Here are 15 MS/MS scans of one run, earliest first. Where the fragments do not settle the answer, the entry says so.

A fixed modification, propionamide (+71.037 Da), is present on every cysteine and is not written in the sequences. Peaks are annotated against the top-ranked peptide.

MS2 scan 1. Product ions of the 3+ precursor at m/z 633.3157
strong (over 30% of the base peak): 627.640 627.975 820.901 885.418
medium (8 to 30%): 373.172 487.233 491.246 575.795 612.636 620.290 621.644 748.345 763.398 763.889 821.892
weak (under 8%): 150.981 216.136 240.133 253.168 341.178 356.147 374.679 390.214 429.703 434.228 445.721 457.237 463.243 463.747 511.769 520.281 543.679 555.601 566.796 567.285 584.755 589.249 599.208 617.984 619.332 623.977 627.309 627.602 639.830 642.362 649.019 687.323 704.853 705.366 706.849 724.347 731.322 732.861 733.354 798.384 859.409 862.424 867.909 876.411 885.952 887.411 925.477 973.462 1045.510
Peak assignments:
  216.136 y2-H2O
  240.133 b2-H2O
  356.147 b3-NH3
  373.172 b3
  374.679 y7++
  429.703 y8-H2O++
  434.228 y4
  463.243 b8++
  487.233 y9++
  491.246 y5
  511.769 b9++
  566.796 b10-H2O++
  567.285 b10-NH3++
  575.795 b10++
  620.290 y6
  627.309 precursor-H2O+++
  627.640 precursor-NH3+++
  627.975 precursor-NH3+++ isotope
  639.830 b11++
  642.362 b5
  706.849 y13++
  724.347 b13-NH3++
  731.322 y7-NH3
  732.861 b13++
  748.345 y7
  763.398 y14++
  820.901 y15++
  867.909 b16-NH3++
  876.411 y8
  885.418 y16++
  925.477 b8
  973.462 y9
Peptide: KEDLRPS[Formyl]APQQEGEASK (85%) / another sequence or form (15%)
Precursor error: +4.0 ppm
Bonds covered: 11 of 16
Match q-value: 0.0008
Organism: Homo sapiens

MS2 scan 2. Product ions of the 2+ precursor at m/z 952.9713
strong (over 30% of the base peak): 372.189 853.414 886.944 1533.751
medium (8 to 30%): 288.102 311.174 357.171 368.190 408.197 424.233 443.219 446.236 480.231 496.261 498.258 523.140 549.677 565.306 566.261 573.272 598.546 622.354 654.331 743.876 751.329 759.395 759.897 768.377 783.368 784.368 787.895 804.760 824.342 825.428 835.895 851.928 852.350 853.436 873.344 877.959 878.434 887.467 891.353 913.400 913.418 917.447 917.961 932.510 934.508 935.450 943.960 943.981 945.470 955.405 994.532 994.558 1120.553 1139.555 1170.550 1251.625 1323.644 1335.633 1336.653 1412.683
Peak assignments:
  311.174 APAA internal
  372.189 y4
  443.219 y5
  496.261 b6
  566.261 b7-NH3
  622.354 PKPVEA internal
  654.331 b8
  768.377 y8
  783.368 b9
  853.414 y18++
  878.434 b19-NH3++
  886.944 b19++
  917.447 y19++
  943.960 precursor-H2O++
  1251.625 y12
  1533.751 b16
Peptide: AQGPAASAEEPKPVEAPAAN (90%)
Precursor error: +0.3 ppm
Bonds covered: 9 of 19
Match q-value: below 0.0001
Organism: Homo sapiens

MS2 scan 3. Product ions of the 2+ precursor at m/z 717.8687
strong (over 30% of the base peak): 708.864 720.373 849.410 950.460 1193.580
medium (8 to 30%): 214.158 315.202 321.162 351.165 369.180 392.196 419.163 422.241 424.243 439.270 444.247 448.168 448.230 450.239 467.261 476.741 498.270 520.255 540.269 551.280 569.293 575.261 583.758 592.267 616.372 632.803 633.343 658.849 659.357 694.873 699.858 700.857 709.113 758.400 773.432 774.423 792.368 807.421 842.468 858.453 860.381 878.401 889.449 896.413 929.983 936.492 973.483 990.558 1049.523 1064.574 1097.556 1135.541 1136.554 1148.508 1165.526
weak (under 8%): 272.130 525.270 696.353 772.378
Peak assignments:
  214.158 a2
  321.162 y2
  369.180 b4-NH3
  392.196 y3
  467.261 b5-H2O
  520.255 y4
  525.270 y9++
  569.293 b6-NH3
  633.343 y5
  708.864 precursor-H2O++
  720.373 y6
  849.410 y7
  950.460 y8
  1049.523 y9
  1097.556 b11-NH3
  1136.554 y10
  1193.580 y11
Peptide: QIGSVTESIQACK (50%) / QIGSVTESLQACK (50%)
The sequence fits with Ile and with Leu.

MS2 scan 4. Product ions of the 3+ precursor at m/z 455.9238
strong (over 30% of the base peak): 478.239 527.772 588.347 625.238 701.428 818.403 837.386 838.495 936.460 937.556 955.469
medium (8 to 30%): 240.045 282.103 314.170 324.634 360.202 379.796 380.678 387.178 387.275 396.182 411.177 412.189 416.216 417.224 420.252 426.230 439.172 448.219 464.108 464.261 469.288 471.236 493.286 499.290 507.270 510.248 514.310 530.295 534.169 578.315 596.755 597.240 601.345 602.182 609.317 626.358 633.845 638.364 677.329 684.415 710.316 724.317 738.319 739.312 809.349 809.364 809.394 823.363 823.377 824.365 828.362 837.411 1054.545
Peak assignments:
  439.172 HD[Dehydrated]GF internal
  478.239 y9++
  499.290 y5-H2O
  527.772 y10++
  633.845 y12++
  818.403 y8
  955.469 y9
  1054.545 y10
Peptide: VLVVHD[Dehydrated]GFEGLAK (20%) / VLVVHDGFE[Dehydrated]GLAK (15%) / another sequence or form (65%)
Same sequence; the site is what is uncertain.

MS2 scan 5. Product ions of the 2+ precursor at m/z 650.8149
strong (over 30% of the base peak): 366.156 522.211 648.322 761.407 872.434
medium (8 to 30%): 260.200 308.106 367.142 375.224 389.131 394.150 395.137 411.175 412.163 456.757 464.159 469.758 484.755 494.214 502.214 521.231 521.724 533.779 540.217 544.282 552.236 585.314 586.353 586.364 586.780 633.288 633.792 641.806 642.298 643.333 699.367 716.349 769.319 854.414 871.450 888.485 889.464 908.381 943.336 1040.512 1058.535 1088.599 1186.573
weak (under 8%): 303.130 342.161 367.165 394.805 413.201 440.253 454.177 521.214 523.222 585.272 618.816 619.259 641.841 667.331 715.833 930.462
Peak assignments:
  260.200 y2
  375.224 y3
  389.131 SADD internal
  394.150 b3-H2O
  395.137 b3-NH3
  412.163 b3
  522.211 b4-H2O
  540.217 b4
  641.806 precursor-H2O++
  642.298 precursor-NH3++
  648.322 y6
  761.407 y7
  871.450 y8-H2O
  872.434 y8-NH3
  889.464 y8
  908.381 b8-H2O
  1186.573 y10-NH3
Peptide: N[Ammonia-loss]QWQLSADDLK (60%) / NQ[Ammonia-loss]WQLSADDLK (15%) / another sequence or form (25%)
Same sequence; the site is what is uncertain.

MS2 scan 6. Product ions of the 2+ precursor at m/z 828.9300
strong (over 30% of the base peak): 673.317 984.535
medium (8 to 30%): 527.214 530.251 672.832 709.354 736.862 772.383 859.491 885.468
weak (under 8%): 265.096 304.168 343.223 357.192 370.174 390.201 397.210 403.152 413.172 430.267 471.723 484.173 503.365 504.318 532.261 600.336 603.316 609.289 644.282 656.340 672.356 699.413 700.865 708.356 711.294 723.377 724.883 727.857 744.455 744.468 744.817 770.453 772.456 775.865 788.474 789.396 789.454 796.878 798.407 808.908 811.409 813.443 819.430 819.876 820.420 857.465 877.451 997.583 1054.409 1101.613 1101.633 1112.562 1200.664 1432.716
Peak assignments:
  390.201 y3
  644.282 b7
  672.832 y12++
  673.317 y6
  708.356 y13++
  727.857 y14-H2O++
  736.862 y14++
  772.383 b8
  820.420 precursor-NH3++
  885.468 b9
  984.535 b10
Peptide: AIGASEDKLVPADNEK (99%)
Precursor error: +5.3 ppm
Bonds covered: 8 of 15
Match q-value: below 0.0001
Organism: Homo sapiens

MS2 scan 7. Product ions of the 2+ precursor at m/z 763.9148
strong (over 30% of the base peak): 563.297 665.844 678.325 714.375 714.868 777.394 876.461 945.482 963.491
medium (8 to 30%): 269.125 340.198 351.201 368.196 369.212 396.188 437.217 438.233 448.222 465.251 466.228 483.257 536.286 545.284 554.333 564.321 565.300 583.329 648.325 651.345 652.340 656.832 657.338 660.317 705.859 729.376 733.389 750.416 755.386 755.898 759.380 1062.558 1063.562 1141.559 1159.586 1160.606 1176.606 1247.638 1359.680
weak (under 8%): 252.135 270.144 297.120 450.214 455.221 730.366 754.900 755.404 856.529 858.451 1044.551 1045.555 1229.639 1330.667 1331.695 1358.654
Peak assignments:
  252.135 PT[Dehydrated]A internal
  269.125 T[Dehydrated]AN internal
  351.201 b4
  368.196 T[Dehydrated]ANV internal
  448.222 b5-NH3
  450.214 y3
  465.251 b5
  545.284 y4-H2O
  563.297 y4
  564.321 b6
  651.345 b7
  656.832 y12-H2O++
  657.338 y12-NH3++
  660.317 y5-H2O
  665.844 y12++
  678.325 y5
  705.859 y13-NH3++
  714.375 y13++
  733.389 b8-NH3
  750.416 b8
  754.900 precursor-H2O++
  755.386 precursor-NH3++
  755.404 precursor-H2O++ isotope
  759.380 y6-H2O
  777.394 y6
  858.451 y7-H2O
  876.461 y7
  945.482 y8-H2O
  963.491 y8
  1044.551 y9-H2O
  1045.555 y9-H2O isotope
  1062.558 y9
  1159.586 y10-NH3
  1176.606 y10
  1229.639 y11-H2O
  1247.638 y11
  1330.667 y12
Peptide: VPT[Dehydrated]ANVSVVDLTCR (80%) / VPTANVS[Dehydrated]VVDLTCR (5%)
Same sequence; the site is what is uncertain.
Organism: Homo sapiens

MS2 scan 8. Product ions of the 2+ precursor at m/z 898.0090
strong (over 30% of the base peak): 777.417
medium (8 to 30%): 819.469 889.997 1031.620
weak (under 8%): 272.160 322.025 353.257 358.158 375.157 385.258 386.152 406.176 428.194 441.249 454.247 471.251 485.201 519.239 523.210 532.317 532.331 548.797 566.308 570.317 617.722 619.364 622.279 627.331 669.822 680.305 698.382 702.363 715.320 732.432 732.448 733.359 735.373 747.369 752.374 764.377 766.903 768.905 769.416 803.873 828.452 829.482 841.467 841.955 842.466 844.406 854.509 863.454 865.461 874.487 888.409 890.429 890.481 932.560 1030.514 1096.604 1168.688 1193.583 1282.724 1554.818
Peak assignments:
  385.258 y3
  386.152 PCN internal
  523.210 PCNH internal
  532.331 y4
  619.364 y5
  622.279 PCNHV internal
  627.331 b5
  732.448 y6
  747.369 b6-NH3
  764.377 b6
  768.905 y13-NH3++
  777.417 y13++
  819.469 y7
  841.467 y14++
  863.454 b7
  932.560 y8
  1031.620 y9
  1168.688 y10
  1282.724 y11
Peptide: IKPCNHVLSLSFPIR (99%)
Precursor error: +3.3 ppm
Bonds covered: 11 of 14
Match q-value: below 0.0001

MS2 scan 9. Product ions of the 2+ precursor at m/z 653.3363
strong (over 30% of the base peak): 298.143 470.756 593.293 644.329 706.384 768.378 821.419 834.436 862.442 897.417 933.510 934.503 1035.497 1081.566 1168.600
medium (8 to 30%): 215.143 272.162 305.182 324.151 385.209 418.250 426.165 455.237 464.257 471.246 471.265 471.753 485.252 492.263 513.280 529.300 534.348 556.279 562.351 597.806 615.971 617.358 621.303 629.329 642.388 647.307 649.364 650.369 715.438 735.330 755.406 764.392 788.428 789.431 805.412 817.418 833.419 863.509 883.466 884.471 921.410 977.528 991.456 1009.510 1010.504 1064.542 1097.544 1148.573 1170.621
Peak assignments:
  418.250 y3-NH3
  485.252 b4
  534.348 y4
  644.329 precursor-H2O++
  649.364 y5
  764.392 y6
  821.419 y7
  934.503 y8
  1064.542 y9-NH3
  1081.566 y9
  1168.600 y10
Peptide: HSFLGDDVFLR (99%)
Precursor error: +5.1 ppm
Bonds covered: 7 of 10
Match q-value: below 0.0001
Organism: Homo sapiens

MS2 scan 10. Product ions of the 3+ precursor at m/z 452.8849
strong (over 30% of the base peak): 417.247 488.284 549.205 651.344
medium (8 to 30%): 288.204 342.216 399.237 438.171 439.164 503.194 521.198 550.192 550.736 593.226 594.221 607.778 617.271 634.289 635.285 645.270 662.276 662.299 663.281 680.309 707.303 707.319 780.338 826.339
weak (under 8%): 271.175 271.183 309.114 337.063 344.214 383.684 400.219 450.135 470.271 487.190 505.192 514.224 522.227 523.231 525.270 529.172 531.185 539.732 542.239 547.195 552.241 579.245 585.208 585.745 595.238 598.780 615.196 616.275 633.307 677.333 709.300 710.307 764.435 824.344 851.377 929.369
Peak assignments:
  271.175 y2-NH3
  288.204 y2
  399.237 y3-H2O
  400.219 y3-NH3
  417.247 y3
  470.271 y4-H2O
  488.284 y4
  522.227 y8++
  593.226 b5
  651.344 y5
  764.435 y6
  929.369 y7-NH3
Peptide: VLTPELYAELR and an iron(III) ion in place of three protons (+52.911 Da), position not fixed by the fragments (90%)
Organism: Homo sapiens

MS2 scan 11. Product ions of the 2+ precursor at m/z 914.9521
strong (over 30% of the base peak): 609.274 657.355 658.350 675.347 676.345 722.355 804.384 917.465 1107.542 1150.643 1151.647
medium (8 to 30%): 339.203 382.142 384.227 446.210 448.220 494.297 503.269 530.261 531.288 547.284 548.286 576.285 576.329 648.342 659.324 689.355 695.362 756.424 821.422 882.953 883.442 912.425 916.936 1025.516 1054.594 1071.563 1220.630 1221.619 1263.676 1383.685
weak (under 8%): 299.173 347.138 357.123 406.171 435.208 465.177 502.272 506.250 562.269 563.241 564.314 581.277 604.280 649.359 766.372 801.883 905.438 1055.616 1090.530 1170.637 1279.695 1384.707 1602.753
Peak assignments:
  299.173 b3
  347.138 QAM[Oxidation] internal
  382.142 AM[Oxidation]Y internal
  446.210 b4
  531.288 y5
  581.277 a5
  609.274 b5
  689.355 y7
  722.355 b6
  804.384 y8
  882.953 precursor-CH4SO++
  912.425 b7
  917.465 y9
  1025.516 b8
  1090.530 y10-NH3
  1107.542 y10
  1220.630 y11
  1383.685 y12
Peptide: VQAM[Oxidation]YIW[Trp->Kynurenin]IDGTGEGLR (90%)
Precursor error: +3.9 ppm
Bonds covered: 8 of 15
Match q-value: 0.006
Organism: Homo sapiens

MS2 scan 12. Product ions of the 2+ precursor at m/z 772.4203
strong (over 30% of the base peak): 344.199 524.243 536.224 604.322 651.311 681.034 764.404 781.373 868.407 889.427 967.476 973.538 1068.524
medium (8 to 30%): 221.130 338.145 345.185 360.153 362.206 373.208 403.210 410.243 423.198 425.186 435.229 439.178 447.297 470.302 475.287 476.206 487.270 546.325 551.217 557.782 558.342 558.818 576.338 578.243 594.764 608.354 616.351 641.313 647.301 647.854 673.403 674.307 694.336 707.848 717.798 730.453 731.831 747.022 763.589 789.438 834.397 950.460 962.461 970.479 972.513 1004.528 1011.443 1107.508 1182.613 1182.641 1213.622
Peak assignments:
  221.130 a2
  344.199 b3-H2O
  362.206 b3
  423.198 y3
  447.297 a4
  475.287 b4
  524.243 y4
  576.338 b5
  647.854 y12++
  694.336 y6
  781.373 y7
  868.407 y8
  950.460 y9-NH3
  967.476 y9
  1004.528 y10-CH4SO
  1068.524 y10
Peptide: FTLLTVSSGITEM[Oxidation]K with an M+1 precursor (90%)
Bonds covered: 9 of 13
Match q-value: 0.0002
Organism: Homo sapiens

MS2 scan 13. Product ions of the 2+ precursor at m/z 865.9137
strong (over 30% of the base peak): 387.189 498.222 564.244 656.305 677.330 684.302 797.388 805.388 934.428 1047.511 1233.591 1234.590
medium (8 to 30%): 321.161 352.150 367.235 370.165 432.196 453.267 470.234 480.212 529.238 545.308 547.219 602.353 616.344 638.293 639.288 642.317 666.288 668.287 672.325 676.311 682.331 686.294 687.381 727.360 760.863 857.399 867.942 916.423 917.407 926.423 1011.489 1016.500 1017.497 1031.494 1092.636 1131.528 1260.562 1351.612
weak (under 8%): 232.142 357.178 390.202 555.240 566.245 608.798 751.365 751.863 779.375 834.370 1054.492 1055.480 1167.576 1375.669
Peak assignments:
  321.161 y2
  357.178 LDQ internal
  432.196 y3-H2O
  529.238 DQWV internal
  547.219 y4-NH3
  564.244 y4
  677.330 y5
  779.375 b6-H2O
  797.388 b6
  805.388 y6
  857.399 precursor-NH3++
  916.423 y7-H2O
  917.407 y7-NH3
  926.423 b7
  934.428 y7
  1054.492 b8
  1167.576 b9
Peptide: [Delta:H(2)C(2)]-ELDQWVEQLNECK (40%) / another sequence or form (60%)

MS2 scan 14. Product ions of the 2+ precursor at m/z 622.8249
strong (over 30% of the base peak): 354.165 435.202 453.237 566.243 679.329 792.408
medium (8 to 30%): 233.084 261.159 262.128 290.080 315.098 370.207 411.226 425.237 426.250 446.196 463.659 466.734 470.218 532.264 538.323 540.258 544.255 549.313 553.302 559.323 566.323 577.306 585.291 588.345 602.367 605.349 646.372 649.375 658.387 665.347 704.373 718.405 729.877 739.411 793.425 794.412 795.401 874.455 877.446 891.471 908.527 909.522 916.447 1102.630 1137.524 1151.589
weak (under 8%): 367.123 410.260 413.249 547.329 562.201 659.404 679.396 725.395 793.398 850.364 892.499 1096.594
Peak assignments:
  261.159 y2
  354.165 b3
  425.237 a4
  435.202 y3
  453.237 b4
  532.264 LLMC internal
  538.323 a5
  566.243 y4
  566.323 b5
  679.329 y5
  679.396 b6
  792.408 y6
  874.455 y7-NH3
  891.471 y7
Peptide: [Glu->pyro-Glu]-ELEVLLMCNK (75%) / another sequence or form (25%)

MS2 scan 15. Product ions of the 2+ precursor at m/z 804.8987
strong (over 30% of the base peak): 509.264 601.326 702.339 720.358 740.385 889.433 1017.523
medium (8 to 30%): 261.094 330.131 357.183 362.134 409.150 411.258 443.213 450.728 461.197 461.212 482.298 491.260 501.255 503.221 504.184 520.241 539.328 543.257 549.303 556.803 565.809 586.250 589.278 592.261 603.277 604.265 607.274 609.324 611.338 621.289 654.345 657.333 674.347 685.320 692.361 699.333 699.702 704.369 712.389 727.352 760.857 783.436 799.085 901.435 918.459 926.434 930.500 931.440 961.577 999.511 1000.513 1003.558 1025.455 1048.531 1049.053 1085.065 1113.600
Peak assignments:
  261.094 y2-H2O
  330.131 AEE internal
  411.258 PTVI internal
  443.213 IAEE internal
  482.298 PTVIA internal
  520.241 b4
  592.261 y5
  603.277 b5-H2O
  604.265 b5-NH3
  611.338 PTVIAE internal
  621.289 b5
  692.361 a6
  702.339 b6-H2O
  720.358 b6
  889.433 y8
  901.435 b8-NH3
  918.459 b8
  999.511 b9-H2O
  1000.513 b9-H2O isotope
  1017.523 b9
Peptide: QIDYTVPTVIAEEM (90%)
Precursor error: +4.7 ppm
Bonds covered: 5 of 13
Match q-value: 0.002
Organism: Homo sapiens

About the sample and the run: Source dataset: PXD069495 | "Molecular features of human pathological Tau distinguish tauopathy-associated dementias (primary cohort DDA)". The sample was prepared from Homo sapiens. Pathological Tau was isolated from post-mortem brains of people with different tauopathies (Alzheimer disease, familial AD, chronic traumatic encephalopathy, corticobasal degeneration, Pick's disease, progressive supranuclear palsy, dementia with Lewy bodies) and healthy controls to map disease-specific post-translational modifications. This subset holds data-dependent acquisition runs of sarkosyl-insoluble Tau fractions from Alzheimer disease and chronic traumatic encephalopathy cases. Recorded for this sample: material: cerebral cortex; clinical group: chronic traumatic encephalopathy; extract: sarkosyl-insoluble fraction. Peptides were produced with trypsin as the protease. MS instrument: timsTOF Pro.